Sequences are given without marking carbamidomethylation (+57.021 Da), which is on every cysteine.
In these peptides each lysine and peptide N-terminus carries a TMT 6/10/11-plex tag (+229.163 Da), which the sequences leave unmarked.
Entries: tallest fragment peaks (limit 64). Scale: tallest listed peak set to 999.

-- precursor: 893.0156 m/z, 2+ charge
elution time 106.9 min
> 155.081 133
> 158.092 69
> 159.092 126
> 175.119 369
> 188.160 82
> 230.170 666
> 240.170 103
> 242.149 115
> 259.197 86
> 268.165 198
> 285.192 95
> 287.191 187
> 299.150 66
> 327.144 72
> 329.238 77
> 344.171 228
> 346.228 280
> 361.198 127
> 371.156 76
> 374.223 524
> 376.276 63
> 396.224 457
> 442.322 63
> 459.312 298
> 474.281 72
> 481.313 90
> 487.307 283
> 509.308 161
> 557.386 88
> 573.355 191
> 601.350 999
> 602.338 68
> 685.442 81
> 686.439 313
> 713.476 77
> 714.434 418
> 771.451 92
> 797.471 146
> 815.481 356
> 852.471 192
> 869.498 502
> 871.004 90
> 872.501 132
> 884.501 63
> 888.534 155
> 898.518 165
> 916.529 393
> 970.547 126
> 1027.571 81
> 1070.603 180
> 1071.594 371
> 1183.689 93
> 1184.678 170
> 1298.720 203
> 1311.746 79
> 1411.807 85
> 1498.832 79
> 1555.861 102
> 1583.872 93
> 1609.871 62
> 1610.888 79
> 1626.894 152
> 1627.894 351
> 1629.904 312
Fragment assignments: 175.119: y1, 361.198: y2, 474.281: y3, 602.338: y4, 869.498: y7, 970.547: y8, 1071.594: y9, 1184.678: y10, 1298.720: y11, 1411.807: y12, 1498.832: y13, 287.191: b1, 374.223: b2, 487.307: b3, 601.350: b4, 714.434: b5, 815.481: b6, 916.529: b7, 1070.603: b9, 1183.689: b10, 1311.746: b11, 158.092: y1-NH3, 344.171: y2-NH3, 852.471: y7-NH3, 797.471: b6-H2O, 898.518: b7-H2O, 259.197: a1, 346.228: a2, 459.312: a3, 573.355: a4, 686.439: a5, 888.534: a7, 884.501: prec-NH3++, 155.081: int. PG, 242.149: int. IQ, 268.165: int. PGI, 396.224: int. PGIQ, 509.308: int. PGIQI, 159.092: immonium W, 230.170: tag ion
Potential peptides:
1) GSLNITTPGIQIWR (secure)
PTMs: only the fixed ones | Molecular formula: C78[13C]4H134N21[15N]O22 | Precursor error: +1.1 ppm | Share of listed intensity explained: 79% | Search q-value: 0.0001 | Source protein: Villin-1 (Vil1, Q62468) | Residues: 10-23 | Protein's organism: Mus musculus | Measured neutral mass: 1784.017 Da | Order taken from the database: P8-G9

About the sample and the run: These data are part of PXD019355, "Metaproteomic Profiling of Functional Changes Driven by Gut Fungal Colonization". The sample was prepared from Mus musculus. The sample: material: jejunal tissue. Proteolysis was carried out with trypsin. The measurements used Orbitrap Fusion Lumos as the mass spectrometer and HCD for fragmentation.